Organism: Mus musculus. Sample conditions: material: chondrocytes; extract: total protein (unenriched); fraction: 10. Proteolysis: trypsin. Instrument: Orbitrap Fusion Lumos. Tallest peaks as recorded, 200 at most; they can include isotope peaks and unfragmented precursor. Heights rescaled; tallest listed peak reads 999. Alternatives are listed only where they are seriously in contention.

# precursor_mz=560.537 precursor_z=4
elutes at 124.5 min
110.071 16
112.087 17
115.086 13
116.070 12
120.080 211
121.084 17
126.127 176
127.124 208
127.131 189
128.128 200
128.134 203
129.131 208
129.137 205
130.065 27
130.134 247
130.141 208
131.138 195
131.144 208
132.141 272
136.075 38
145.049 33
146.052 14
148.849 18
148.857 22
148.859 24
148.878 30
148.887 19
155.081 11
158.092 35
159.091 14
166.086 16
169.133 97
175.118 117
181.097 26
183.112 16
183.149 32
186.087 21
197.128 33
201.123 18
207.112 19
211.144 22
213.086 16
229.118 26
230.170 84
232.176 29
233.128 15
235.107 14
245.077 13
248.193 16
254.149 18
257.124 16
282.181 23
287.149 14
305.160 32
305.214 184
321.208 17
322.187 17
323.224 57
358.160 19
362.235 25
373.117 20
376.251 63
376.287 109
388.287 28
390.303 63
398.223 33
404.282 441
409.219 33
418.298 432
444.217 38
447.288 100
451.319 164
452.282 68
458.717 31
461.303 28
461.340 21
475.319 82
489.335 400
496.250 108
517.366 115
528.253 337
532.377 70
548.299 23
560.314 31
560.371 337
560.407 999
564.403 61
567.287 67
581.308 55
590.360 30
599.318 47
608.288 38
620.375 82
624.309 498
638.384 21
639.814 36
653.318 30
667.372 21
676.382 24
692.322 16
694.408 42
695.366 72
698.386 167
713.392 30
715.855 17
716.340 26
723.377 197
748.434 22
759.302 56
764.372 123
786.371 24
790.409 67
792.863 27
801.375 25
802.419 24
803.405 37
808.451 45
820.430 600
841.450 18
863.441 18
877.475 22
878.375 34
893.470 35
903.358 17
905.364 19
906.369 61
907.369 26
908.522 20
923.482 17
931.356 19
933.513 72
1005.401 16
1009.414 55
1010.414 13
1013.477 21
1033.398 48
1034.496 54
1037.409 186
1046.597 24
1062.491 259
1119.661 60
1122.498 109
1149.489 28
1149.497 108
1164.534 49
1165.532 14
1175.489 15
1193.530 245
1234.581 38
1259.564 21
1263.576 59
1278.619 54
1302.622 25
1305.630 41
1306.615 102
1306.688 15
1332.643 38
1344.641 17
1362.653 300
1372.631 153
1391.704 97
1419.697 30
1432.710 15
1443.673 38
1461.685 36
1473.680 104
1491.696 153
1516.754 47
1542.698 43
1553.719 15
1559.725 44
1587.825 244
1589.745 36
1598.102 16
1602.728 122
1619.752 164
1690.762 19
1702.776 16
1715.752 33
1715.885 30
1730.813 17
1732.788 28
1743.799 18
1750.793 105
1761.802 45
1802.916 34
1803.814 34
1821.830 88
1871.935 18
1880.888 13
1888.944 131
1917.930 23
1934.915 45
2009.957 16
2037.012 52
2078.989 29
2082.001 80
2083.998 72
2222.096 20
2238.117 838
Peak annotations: 175.118 = y1+ +R, 322.187 = y2+ +F, 409.219 = y3+ +S, 496.250 = y4+ +S, 567.287 = y5+ +A, 624.309 = y6+ +G, 723.377 = y7+ +V, 820.430 = y8+ +P, 933.513 = y9+ +L, 1046.597 = y10+ +I, 1491.696 = y13+ +E(ca)FM, 1619.752 = y14+ +Q, 1750.793 = y15+ +M, 1821.830 = y16+ +A, 418.298 = b1+ +(tmtpro)-L, 489.335 = b2+ +A, 620.375 = b3+ +M, 748.434 = b4+ +Q, 1062.491 = b6+ +E(ca)F, 1193.530 = b7+ +M, 1306.615 = b8+ +I, 1419.697 = b9+ +L, 1516.754 = b10+ +P, 1917.930 = b15+, 158.092 = y1-NH3+, 305.160 = y2-NH3+, 802.419 = y8-H2O+, 803.405 = y8-NH3+, 1306.688 = y12-H2O+, 1473.680 = y13-H2O+, 1602.728 = y14-NH3+, 801.375 = y14-H2O++, 1732.788 = y15-H2O+, 1803.814 = y16-H2O+, 390.303 = a1+, 461.340 = a2+, 1034.496 = a6+, 1165.532 = a7+, 1278.619 = a8+, 1391.704 = a9+, 169.133 = internal-PV-CO, 183.149 = internal-LP-CO, 197.128 = internal-PV, 207.112 = internal-SF-CO, 211.144 = internal-LP, 235.107 = internal-SF, 254.149 = internal-PVG, 112.087 = imm. R-NH3, 120.080 = imm. F, 305.214 = cleaved tag, 126.127 = reporter, 127.124 = reporter, 127.131 = reporter, 128.128 = reporter, 128.134 = reporter, 129.131 = reporter, 129.137 = reporter, 130.134 = reporter, 130.141 = reporter, 131.138 = reporter, 131.144 = reporter, 132.141 = reporter, 121.084 = imm. F iso1
Top candidate: (tmtpro)-LAMQEFMILPVGASSFR with a calcium ion in place of two protons (+37.947 Da) (unlocalised) (highly likely, 90%)
Neutral mass: 2238.119 Da